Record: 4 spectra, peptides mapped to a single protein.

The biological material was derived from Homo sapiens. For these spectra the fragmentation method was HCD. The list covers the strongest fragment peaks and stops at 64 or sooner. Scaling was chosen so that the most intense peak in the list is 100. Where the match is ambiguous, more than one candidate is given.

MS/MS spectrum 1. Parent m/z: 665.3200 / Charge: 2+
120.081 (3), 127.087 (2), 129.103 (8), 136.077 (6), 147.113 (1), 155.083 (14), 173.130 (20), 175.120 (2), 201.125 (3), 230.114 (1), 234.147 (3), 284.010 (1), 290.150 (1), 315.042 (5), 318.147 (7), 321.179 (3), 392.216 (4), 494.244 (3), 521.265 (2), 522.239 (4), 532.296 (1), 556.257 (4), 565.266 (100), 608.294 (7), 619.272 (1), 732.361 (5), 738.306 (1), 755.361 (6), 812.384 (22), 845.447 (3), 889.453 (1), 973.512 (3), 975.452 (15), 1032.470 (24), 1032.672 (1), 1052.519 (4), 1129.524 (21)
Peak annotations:
147.113	y_1 +K
234.147	y_2 +S
321.179	y_3 +S
392.216	y_4 +A
521.265	y_5 +E
608.294	y_6 +S
755.361	y_7 +F
812.384	y_8 +G
975.452	y_9 +Y
1032.470	y_10 +G
1129.524	y_11 +P
565.266	y_11^2+
201.125	b_2 +SI
129.103	y_1-H2O
556.257	y_11-H2O^2+
173.130	a_2
127.087	int. PG-CO
155.083	int. PG
318.147	int. PGY
522.239	int. PGYGF
120.081	imm F
136.077	imm Y
Suggested sequence: SIPGYGFSEASSK
Reliability: probable
Alternative assignments: -

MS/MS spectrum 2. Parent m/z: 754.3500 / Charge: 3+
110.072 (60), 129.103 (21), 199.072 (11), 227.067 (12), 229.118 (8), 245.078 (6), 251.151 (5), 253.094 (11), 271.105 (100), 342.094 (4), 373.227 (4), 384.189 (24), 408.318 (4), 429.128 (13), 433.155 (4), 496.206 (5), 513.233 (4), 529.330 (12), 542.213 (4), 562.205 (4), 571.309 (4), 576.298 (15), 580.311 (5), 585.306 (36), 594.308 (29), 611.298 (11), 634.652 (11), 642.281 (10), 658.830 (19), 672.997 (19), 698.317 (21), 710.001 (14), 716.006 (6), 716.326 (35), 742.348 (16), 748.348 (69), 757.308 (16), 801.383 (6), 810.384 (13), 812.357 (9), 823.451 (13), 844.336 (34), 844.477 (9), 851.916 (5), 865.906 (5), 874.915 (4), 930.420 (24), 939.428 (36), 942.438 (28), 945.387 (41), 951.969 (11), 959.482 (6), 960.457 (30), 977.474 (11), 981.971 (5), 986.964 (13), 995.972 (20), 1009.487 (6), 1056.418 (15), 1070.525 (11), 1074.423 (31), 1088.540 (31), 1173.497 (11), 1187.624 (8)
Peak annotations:
271.105	y_2 +HD
384.189	y_3 +I
513.233	y_4 +E
642.281	y_5 +E
757.308	y_6 +D
844.336	y_7 +S
945.387	y_8 +T
1074.423	y_9 +E
1173.497	y_10 +V
634.652	y_16^3+
245.078	b_2 +ED
716.326	b_6
960.457	b_8 +PF
1088.540	b_9 +K
1187.624	b_10 +V
594.308	b_10^2+
658.830	b_11^2+ +E
810.384	b_14^2+ +TSD
874.915	b_15^2+ +E
939.428	b_16^2+ +E
995.972	b_17^2+ +I
253.094	y_2-H2O
1056.418	y_9-H2O
227.067	b_2-H2O
342.094	b_3-H2O
429.128	b_4-H2O
542.213	b_5-H2O
698.317	b_6-H2O
942.438	b_8-H2O
1070.525	b_9-H2O
585.306	b_10-H2O^2+
801.383	b_14-H2O^2+
865.906	b_15-H2O^2+
930.420	b_16-H2O^2+
986.964	b_17-H2O^2+
748.348	p-H2O^3+
229.118	int. VE
251.151	int. IH
373.227	int. PFK
529.330	int. RPFK
110.072	imm H
Suggested sequence: EDDSIRPFKVETSDEEIHD
Reliability: secure
Alternative assignments: -

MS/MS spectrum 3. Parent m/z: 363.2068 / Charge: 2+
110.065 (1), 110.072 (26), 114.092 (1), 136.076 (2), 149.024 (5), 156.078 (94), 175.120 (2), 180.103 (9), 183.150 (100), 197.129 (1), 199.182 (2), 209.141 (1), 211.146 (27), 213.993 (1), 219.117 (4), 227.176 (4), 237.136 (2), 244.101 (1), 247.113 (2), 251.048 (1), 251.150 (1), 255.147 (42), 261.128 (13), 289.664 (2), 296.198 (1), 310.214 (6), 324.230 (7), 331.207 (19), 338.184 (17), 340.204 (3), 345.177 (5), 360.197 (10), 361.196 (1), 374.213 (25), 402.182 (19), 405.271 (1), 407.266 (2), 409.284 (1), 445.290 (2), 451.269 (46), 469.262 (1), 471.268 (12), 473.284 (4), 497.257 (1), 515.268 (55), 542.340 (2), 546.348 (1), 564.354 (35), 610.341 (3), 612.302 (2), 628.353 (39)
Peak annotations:
156.078	y_1 +H
255.147	y_2 +V
402.182	y_3 +M(ox)
515.268	y_4 +L
628.353	y_5 +L
211.146	b_2 +PL
324.230	b_3 +L
471.268	b_4 +M(ox)
237.136	y_2-H2O
338.184	y_3-CH4SO
451.269	y_4-CH4SO
497.257	y_4-H2O
564.354	y_5-CH4SO
407.266	b_4-CH4SO
183.150	a_2
331.207	p-CH4SO^2+
199.182	int. LL-CO
219.117	int. M(ox)V-CO
227.176	int. LL
247.113	int. M(ox)V
261.128	int. LM(ox)
360.197	int. LM(ox)V
374.213	int. LLM(ox)
473.284	int. LLM(ox)V
110.072	imm H
Suggested sequence: PLLM(ox)VH
Reliability: secure
Alternative assignments: -

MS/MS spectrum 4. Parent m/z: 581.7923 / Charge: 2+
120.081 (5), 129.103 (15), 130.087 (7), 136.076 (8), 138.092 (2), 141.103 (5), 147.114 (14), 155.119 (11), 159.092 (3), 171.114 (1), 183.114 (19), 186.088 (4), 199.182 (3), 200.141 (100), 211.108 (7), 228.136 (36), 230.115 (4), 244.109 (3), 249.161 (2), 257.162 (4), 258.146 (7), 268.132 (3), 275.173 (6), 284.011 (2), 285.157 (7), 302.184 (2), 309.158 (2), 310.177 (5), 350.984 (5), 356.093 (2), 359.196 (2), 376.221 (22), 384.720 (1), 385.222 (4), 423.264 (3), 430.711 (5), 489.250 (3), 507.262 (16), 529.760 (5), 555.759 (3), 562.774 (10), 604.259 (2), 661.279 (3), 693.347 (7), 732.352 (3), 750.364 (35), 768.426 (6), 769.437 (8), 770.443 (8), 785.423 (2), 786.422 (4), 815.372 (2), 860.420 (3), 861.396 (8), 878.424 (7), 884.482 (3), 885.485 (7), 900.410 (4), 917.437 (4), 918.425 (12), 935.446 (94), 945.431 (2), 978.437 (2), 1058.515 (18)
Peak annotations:
147.114	y_1 +K
275.173	y_2 +Q
376.221	y_3 +T
507.262	y_4 +M
693.347	y_5 +W
750.364	y_6 +G
878.424	y_7 +Q
935.446	y_8 +G
228.136	b_2 +NL
285.157	b_3 +G
129.103	y_1-H2O
130.087	y_1-NH3
258.146	y_2-NH3
359.196	y_3-NH3
489.250	y_4-H2O
732.352	y_6-H2O
860.420	y_7-H2O
861.396	y_7-NH3
430.711	y_7-H2O^2+
917.437	y_8-H2O
918.425	y_8-NH3
211.108	b_2-NH3
268.132	b_3-NH3
200.141	a_2
257.162	a_3
171.114	int. LG
186.088	int. GQ
230.115	int. TQ
244.109	int. GW
159.092	imm W
Suggested sequence: NLGQGWMTQK
Reliability: secure
Alternative assignments: -

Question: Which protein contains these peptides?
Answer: Epoxide hydrolase 1 (EPHX1, P07099).

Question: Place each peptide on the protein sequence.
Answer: EDDSIRPFKVETSDEEIHD (44-62), PLLMVH (143-148), SIPGYGFSEASSK (184-196), NLGQGWMTQK (377-386).

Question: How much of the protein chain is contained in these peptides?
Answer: The peptides cover 48 of the 455 residues, i.e. 11%.